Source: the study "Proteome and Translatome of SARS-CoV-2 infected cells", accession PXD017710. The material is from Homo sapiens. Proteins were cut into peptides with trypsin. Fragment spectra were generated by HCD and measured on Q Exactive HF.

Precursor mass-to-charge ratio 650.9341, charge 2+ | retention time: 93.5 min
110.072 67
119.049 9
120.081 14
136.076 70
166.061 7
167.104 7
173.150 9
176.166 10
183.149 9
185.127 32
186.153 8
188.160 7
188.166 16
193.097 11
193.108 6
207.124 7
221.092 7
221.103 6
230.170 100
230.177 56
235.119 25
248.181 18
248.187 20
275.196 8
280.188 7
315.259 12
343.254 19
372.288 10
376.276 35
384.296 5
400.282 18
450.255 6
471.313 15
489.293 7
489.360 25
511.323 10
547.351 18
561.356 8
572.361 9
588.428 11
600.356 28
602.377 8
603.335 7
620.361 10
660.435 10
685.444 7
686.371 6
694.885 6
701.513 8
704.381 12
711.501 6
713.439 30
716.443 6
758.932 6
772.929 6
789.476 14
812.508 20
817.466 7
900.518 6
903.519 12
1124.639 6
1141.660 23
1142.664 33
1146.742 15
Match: (+229.16)-LQELVLK(+229.16) [firm]
Modified residues: a TMT 6/10/11-plex tag on the N-terminus and a TMT 6/10/11-plex tag on K7
Molecular formula: C55[13C]8H111N11[15N]2O15
Monoisotopic mass: 1299.8532 Da
Explained intensity: 31%
Bond coverage: 6 of 6
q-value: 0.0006
Source protein: E3 ubiquitin-protein ligase HECTD1 (HECTD1, Q9ULT8)
Protein positions: 2388-2394
Organism: Homo sapiens
Observed mass: 1299.854 Da
Residues whose order the peaks leave open: none
What each peak is: 376.276 (y(1)), 489.360 (y(2)), 588.428 (y(3)), 701.513 (y(4)), 343.254 (b(1)), 471.313 (b(2)), 600.356 (b(3)), 713.439 (b(4)), 812.508 (b(5)), 315.259 (a(1)), 572.361 (a(3)), 685.444 (a(4)), 230.170 (tag ion)